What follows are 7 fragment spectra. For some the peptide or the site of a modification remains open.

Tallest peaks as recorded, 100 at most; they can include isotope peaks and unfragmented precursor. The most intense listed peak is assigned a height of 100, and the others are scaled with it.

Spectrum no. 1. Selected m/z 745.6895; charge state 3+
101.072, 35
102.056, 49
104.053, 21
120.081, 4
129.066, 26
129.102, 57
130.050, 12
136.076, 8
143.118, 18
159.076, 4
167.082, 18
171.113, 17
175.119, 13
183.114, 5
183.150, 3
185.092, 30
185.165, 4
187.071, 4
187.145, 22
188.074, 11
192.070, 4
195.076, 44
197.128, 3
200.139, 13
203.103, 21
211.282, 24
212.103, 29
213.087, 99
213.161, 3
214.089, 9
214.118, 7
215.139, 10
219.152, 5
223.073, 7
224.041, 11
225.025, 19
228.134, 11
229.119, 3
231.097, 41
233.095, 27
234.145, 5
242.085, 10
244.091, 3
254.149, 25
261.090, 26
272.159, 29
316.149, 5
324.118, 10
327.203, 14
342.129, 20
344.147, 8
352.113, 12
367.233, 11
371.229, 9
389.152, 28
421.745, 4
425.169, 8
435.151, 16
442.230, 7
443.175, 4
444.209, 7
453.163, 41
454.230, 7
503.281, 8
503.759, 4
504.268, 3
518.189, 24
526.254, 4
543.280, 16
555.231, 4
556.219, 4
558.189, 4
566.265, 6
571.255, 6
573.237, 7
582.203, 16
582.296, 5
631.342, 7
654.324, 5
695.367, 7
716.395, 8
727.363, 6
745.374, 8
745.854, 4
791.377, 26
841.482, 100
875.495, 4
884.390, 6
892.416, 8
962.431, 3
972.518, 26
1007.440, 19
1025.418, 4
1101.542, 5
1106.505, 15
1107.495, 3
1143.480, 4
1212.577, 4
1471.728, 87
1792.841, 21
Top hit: QKADEAMEPSLPFHENVHR
Confidence: strong
Elemental formula: C96H147N29O31S; Source protein: Uncharacterized HTH-type transcriptional regulator YhgD (yhgD, P32398); Residues: 65-83
Explained peaks:
101.072,a1
104.053,M immonium
120.081,b2-H2O²⁺
175.119,y1
555.231,b5-NH3
654.324,y5
791.377,y6
962.431,b17²⁺
1792.841,y15

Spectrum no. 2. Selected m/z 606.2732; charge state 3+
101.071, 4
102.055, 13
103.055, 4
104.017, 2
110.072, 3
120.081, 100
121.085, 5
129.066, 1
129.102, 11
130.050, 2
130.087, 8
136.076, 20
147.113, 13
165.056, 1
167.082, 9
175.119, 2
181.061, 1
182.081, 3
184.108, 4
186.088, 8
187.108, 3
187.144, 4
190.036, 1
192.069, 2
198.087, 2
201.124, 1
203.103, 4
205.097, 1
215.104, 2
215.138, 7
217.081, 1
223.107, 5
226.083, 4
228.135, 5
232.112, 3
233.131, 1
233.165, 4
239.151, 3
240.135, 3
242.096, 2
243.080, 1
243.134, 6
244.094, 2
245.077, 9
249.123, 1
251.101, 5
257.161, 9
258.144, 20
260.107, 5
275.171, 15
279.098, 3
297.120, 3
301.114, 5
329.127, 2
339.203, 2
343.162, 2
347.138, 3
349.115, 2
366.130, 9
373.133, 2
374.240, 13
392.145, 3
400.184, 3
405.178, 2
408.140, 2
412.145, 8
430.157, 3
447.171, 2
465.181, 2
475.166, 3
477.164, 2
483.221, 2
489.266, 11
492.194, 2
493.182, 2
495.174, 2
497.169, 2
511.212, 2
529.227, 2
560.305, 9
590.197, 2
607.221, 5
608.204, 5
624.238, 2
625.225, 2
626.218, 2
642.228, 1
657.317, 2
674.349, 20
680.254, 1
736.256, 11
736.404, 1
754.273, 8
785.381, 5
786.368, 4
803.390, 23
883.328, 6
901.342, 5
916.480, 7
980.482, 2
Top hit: QMSYDEFLENADVQK
Confidence: very strong
Elemental formula: C78H117N19O29S; Source protein: Uncharacterized ABC transporter ATP-binding protein YkpA (ykpA, O31716); Residues: 518-532
Explained peaks:
101.071,a1
102.055,E immonium
120.081,F immonium
121.085,F immonium M+1
129.102,y1-H2O
130.087,y1-NH3
136.076,Y immonium
147.113,y1
186.088,internal-NA
187.108,internal-DV-CO
215.104,internal-DV
215.138,internal-LE-CO
217.081,internal-DE-CO
223.107,internal-SY-CO
226.083,internal-EN-H2O
228.135,internal-VQ
232.112,a2
242.096,b2-H2O
243.080,b2-NH3
243.134,internal-LE
244.094,internal-EN
245.077,internal-DE
251.101,internal-SY
257.161,y2-H2O
258.144,y2-NH3
260.107,b2
275.171,y2
279.098,internal-YD
301.114,internal-NAD
329.127,b3-H2O
343.162,internal-DVQ
347.138,b3
366.130,internal-SYD
374.240,y3
392.145,internal-DEF
400.184,internal-NADV
408.140,internal-YDE
430.157,internal-ENAD
489.266,y4
492.194,b4-H2O
493.182,b4-NH3
495.174,internal-SYDE
497.169,internal-MSYD
560.305,y5
608.204,b5-NH3
625.225,b5
657.317,y6-NH3
674.349,y6
736.256,b6-H2O
754.273,b6
785.381,y7-H2O
786.368,y7-NH3
803.390,y7
883.328,b7-H2O
901.342,b7
916.480,y8

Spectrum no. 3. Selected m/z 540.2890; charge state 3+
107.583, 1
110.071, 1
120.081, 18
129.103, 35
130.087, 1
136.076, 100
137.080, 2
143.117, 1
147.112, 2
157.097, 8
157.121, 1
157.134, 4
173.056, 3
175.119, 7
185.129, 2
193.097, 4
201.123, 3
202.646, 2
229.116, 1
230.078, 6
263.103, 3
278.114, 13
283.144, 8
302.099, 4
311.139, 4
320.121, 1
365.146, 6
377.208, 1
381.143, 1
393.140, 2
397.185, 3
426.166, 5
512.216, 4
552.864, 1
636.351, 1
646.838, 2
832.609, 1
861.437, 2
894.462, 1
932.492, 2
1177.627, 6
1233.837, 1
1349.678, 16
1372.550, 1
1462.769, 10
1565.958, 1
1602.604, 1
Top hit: GVIGDEVALEFGTRR
Confidence: strong
Elemental formula: C70H115N21O23; Source protein: Nicotinate phosphoribosyltransferase (pncB, O32090); Residues: 151-165
Explained peaks:
120.081,F immonium
129.103,a2
157.097,b2
175.119,y1
302.099,internal-GDE
636.351,y5
646.838,y11²⁺
932.492,y8-NH3
1177.627,y10
1349.678,y12
1462.769,y13

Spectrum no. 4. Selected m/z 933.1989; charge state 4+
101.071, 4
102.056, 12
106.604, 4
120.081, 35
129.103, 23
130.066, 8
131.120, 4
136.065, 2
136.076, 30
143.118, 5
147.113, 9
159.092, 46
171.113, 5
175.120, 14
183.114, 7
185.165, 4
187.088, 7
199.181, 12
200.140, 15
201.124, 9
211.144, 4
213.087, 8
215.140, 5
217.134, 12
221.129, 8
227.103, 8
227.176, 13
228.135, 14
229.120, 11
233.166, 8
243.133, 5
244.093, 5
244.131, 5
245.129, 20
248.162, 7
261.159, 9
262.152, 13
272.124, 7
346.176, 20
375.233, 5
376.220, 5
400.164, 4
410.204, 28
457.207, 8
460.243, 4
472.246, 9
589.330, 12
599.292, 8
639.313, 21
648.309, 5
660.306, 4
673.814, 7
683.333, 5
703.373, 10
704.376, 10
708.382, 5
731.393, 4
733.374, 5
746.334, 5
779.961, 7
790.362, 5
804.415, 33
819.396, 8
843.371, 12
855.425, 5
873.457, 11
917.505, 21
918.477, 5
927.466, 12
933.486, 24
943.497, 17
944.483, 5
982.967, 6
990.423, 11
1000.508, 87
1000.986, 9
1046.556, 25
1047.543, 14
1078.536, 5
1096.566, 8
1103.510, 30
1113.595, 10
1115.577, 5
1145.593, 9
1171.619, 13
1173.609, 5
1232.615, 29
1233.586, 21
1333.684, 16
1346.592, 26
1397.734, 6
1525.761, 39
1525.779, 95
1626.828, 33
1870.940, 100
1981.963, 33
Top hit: AWWHFDFLENLDGVEPFTPEQGIQFHNVQTK
Confidence: very strong
Elemental formula: C175H241N43O49; Source protein: Uncharacterized protein YxjG (yxjG, P42318); Residues: 82-112
Explained peaks:
101.071,Q immonium
102.056,E immonium
120.081,F immonium
129.103,y1-H2O
143.118,internal-GI-CO
147.113,y1
159.092,W immonium
171.113,internal-GI
200.140,internal-NL-CO
201.124,internal-LD-CO
215.140,internal-LE-CO
217.134,internal-PF-CO
227.103,internal-EP
228.135,internal-NL
229.120,internal-LD
233.166,internal-FL-CO
243.133,internal-LE
244.093,internal-EN
245.129,internal-PF
248.162,y2
261.159,internal-FL
272.124,internal-DGV
346.176,internal-PFT
376.220,y3
400.164,internal-HFD
589.330,y5
673.814,b10²⁺
708.382,y6-H2O
843.371,b6
873.457,y7
927.466,y16-NH3²⁺
990.423,b7
1000.508,y17²⁺
1078.536,y19²⁺
1103.510,b8
1171.619,y10
1346.592,b10
1525.779,y13
1626.828,y14
1870.940,y16
1981.963,y17-H2O

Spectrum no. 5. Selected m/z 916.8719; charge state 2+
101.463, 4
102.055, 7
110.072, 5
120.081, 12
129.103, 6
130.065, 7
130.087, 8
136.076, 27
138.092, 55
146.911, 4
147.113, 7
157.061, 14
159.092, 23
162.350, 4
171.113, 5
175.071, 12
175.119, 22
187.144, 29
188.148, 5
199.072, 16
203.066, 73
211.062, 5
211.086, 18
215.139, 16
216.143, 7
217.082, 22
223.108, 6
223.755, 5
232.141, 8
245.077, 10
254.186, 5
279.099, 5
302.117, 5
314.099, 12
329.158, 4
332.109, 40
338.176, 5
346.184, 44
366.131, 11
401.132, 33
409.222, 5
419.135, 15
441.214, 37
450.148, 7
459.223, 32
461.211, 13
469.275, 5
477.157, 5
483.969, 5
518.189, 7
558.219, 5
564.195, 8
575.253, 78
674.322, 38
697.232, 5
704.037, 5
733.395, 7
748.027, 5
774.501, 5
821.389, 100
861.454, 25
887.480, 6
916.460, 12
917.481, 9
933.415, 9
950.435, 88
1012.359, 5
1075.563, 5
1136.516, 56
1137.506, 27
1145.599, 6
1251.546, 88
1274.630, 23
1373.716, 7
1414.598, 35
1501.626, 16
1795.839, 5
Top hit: SDESYDWEFVNDNGR
Confidence: very strong
Elemental formula: C78H105N21O31; Source protein: SPbeta prophage-derived stress response protein SCP1 (yorD, P68575); Residues: 31-45
Explained peaks:
102.055,E immonium
120.081,F immonium
136.076,Y immonium
159.092,W immonium
175.071,a2
175.119,y1
199.072,internal-ES-H2O
203.066,b2
217.082,internal-ES
232.141,y2
245.077,internal-DE
279.099,internal-YD
314.099,b3-H2O
329.158,y3-NH3
332.109,b3
346.184,y3
366.131,internal-SYD
401.132,b4-H2O
461.211,y4
564.195,b5-H2O
575.253,y5
674.322,y6
697.232,b6
821.389,y7
933.415,y8-NH3
950.435,y8
1012.359,b8
1136.516,y9
1251.546,y10
1414.598,y11
1501.626,y12

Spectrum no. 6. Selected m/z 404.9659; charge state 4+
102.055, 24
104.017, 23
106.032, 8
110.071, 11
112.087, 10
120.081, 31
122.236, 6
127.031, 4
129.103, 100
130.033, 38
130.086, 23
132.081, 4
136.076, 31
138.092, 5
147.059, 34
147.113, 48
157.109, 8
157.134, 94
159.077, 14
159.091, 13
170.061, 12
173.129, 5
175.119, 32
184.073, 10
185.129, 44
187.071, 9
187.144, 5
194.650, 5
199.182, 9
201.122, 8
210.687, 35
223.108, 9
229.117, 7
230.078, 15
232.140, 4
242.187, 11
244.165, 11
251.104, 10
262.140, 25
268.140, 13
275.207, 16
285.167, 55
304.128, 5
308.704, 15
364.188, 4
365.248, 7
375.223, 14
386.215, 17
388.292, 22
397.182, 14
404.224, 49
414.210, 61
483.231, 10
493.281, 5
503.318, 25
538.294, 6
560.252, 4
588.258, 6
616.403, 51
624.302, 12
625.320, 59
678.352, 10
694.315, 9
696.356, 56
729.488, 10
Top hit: RQEC[+71.0371]NDALLDLKK
Confidence: strong
Source protein: Galactokinase (galK, P39574); Residues: 228-240
Explained peaks:
102.055,E immonium
112.087,R-NH3 immonium
129.103,y1-H2O
130.086,y1-NH3
147.113,y1
194.650,y3²⁺
268.140,b2-NH3
275.207,y2
285.167,b2
308.704,y5²⁺
365.248,y6²⁺
386.215,a3
388.292,y3
397.182,b3-NH3
414.210,b3
503.318,y4
588.258,b4
616.403,y5
729.488,y6

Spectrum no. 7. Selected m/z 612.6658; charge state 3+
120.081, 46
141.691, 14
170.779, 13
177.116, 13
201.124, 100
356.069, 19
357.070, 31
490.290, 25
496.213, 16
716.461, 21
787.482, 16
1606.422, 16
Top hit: DISVQDLMFALLTELK
Confidence: weak
Explained peaks:
120.081,F immonium
201.124,a2
490.290,y4
716.461,y6
787.482,y7

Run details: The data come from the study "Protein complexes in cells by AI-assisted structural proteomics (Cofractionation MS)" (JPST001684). The sample was sourced from Bacillus subtilis subsp. subtilis str. 168. The protease used was trypsin. Measurements were performed with Q Exactive as the instrument.